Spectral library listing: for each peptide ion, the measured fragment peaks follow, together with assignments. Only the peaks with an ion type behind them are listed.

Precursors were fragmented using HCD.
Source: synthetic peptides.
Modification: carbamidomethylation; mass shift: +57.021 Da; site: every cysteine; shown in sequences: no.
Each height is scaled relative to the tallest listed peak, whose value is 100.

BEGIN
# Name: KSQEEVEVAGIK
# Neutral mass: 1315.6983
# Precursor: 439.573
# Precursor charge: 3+
peak_mz	RelativeIntensity (%)	ion
616.366	100.00	y6
602.277	92.53	b5
487.323	61.77	y5
388.255	54.69	y4
701.345	32.74	b6
830.388	28.32	b7
317.218	25.46	y3
473.235	22.62	b4
715.434	21.92	y7
598.355	21.85	y6-H2O
147.113	17.74	y1
129.102	15.12	y1-H2O
584.266	13.75	b5-H2O
301.642	9.39	b5(2+)
242.150	7.13	int AGI
201.123	7.06	int EV-CO
358.221	6.88	y7(2+)
244.165	6.76	y5(2+)
683.334	6.08	b6-H2O
229.118	6.02	int EV
260.197	6.02	y2
216.134	5.71	b2
130.086	5.64	y1-NH3
585.254	5.62	b5-NH3
455.225	5.30	b4-H2O
344.192	5.04	b3
812.376	4.90	b7-H2O
929.457	4.35	b8
474.182	3.97	int SQEE
456.208	3.52	b4-NH3
357.177	3.35	int EVAG
415.697	3.35	b7(2+)
194.631	3.05	y4(2+)
END
Assignment confidence: 0.99

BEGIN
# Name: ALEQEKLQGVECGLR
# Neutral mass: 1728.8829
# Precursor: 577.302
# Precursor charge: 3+
peak_mz	RelativeIntensity (%)	ion
157.134	100.00	a2
773.389	52.00	y13(2+)
790.388	49.19	y7
634.298	45.78	y5
185.129	43.65	b2
700.358	37.79	y12-NH3(2+)
764.384	35.86	y13-H2O(2+)
918.447	24.52	y8
505.255	24.32	y4
699.863	22.72	y12-H2O(2+)
1031.531	20.59	y9
580.317	18.19	y10(2+)
708.867	15.94	y12(2+)
644.838	15.10	y11(2+)
240.098	13.57	int EQ-H2O
240.135	11.41	int EK-H2O
345.225	10.91	y3
258.109	8.16	int EQ
175.119	8.04	y1
733.366	7.10	y6
901.421	6.92	y8-NH3
215.139	6.50	int LE-CO
635.834	6.48	y11-H2O(2+)
636.326	5.49	y11-NH3(2+)
243.134	5.43	int LE
314.171	5.37	b3
616.287	4.71	y5-H2O
499.287	4.20	int QEKL
258.145	4.04	int EK
1159.628	3.74	y10
450.721	3.73	y8-H2O(2+)
571.273	3.67	b5
829.931	3.45	y14(2+)
997.525	3.33	b9
812.451	3.23	b7
387.151	2.90	int EQE
1288.671	2.62	y11
571.805	2.30	y10-NH3(2+)
229.119	2.16	int VE
242.150	2.10	int LQ
END
Assignment confidence: 0.99